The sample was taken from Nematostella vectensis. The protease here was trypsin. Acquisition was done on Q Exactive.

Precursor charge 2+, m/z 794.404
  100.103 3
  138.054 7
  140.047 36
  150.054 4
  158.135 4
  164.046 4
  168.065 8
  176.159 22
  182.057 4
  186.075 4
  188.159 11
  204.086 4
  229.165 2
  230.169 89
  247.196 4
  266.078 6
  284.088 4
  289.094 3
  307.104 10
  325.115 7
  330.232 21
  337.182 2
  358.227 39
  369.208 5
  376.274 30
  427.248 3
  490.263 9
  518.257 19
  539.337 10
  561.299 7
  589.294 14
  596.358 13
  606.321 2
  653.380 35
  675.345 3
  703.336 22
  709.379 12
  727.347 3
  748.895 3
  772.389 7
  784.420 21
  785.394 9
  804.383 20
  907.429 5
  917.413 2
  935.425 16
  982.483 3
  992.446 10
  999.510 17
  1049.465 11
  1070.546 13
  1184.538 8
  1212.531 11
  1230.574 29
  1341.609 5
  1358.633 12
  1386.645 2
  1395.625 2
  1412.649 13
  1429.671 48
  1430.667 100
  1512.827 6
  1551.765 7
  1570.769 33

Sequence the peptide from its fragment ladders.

The precursor has m/z 794.404 and charge 2+, which gives a neutral mass of 1586.793 Da.

y series, C-terminal end first, starting from the mass of water plus a proton (19.018):
y1 376.274: +357.256 = K(+229.16)
y2 539.337: +163.063 = Y
y3 596.358: +57.021 = G
y4 653.380: +57.022 = G
y5 784.420: +131.040 = M
y7 999.510: +215.090 = a gap (could be N + T, or Q + S, in either order)
y8 1070.546: +71.036 = A
y9 1230.574: +160.028 = C(+57.02)
Whole peptide (MH+) minus the last y ion: 357.23 = Q with the terminal +229.16

Beginning at a proton (1.007), read the b ions from the N-terminus:
b1 358.227: +357.220 = Q with the terminal +229.16
b2 518.257: +160.030 = C(+57.02)
b3 589.294: +71.037 = A
b4 703.336: +114.042 = N
b5 804.383: +101.047 = T
b6 935.425: +131.042 = M
b7 992.446: +57.021 = G
b8 1049.465: +57.019 = G
b9 1212.531: +163.066 = Y
Gap from the last b ion to MH+ - H2O: 357.26 = K(+229.16)

This spectrum was matched to (+229.16)-QC(+57.02)ANTMGGYK(+229.16), which has a computed mass of 1586.795 Da.

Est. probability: 99%
Ions assigned: cleaved tag = 230.169, a1 = 330.232, b1 = 358.227, y1 = 376.274, a2 = 490.263, b2 = 518.257, y2 = 539.337, a3 = 561.299, b3 = 589.294, y3 = 596.358, y4 = 653.380, a4 = 675.345, b4 = 703.336, y5 = 784.420, prec-H2O++ = 785.394, b5 = 804.383, a6 = 907.429, b6-H2O = 917.413, b6 = 935.425, y7-NH3 = 982.483, b7 = 992.446, y7 = 999.510, b8 = 1049.465, y8 = 1070.546, a9 = 1184.538, b9 = 1212.531, y9 = 1230.574